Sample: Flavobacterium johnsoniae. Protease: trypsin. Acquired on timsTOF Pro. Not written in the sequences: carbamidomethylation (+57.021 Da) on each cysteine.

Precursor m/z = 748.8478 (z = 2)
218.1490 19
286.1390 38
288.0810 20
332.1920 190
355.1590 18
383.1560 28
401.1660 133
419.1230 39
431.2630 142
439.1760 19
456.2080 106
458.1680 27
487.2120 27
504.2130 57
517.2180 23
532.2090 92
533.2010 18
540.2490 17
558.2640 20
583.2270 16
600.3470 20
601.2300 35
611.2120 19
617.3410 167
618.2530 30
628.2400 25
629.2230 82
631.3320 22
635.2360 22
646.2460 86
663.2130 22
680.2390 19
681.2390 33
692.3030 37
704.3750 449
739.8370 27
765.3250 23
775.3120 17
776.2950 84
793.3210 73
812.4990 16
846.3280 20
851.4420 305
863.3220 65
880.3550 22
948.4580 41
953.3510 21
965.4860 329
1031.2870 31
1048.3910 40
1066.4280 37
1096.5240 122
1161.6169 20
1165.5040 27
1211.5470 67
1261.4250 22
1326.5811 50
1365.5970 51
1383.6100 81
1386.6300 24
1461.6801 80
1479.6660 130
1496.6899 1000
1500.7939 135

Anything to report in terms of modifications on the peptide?
No, none to report.

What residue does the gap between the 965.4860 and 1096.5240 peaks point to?
For a gap of 131.0380, the match is methionine (M), with residue mass 131.0405.

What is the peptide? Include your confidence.
1) IGDDMNFSWVNAK | 99%

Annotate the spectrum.
y2: 218.1490
y3: 332.1920
y4: 431.2630
y5: 617.3410
y6: 704.3750
y7: 851.4420
y8: 965.4860
y9: 1096.5240
y10: 1211.5470
y11: 1326.5811
y12: 1383.6100
y12^2: 692.3030
b3: 286.1390
b4: 401.1660
b5: 532.2090
b6: 646.2460
b7: 793.3210
b8: 880.3550
b9: 1066.4280
b10: 1165.5040
y8-NH3: 948.4580
y9-NH3^2: 540.2490
y12-H2O: 1365.5970
b4-H2O: 383.1560
b6-H2O: 628.2400
b6-NH3: 629.2230
b7-H2O: 775.3120
b7-NH3: 776.2950
b8-NH3: 863.3220
a5: 504.2130
a6: 618.2530
a7: 765.3250
prec-H2O^2: 739.8370
prec: 1496.6899
internal-GDD: 288.0810
internal-GDDM: 419.1230

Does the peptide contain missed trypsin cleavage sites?
There are none.

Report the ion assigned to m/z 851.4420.
m/z 851.4420 represents y7, namely the last 7 residues (FSWVNAK), charge 1+.

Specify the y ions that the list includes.
y2, y3, y4, y5, y6, y7, y8, y9, y10, y11 and y12.

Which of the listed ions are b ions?
b3, b4, b5, b6, b7, b8, b9 and b10.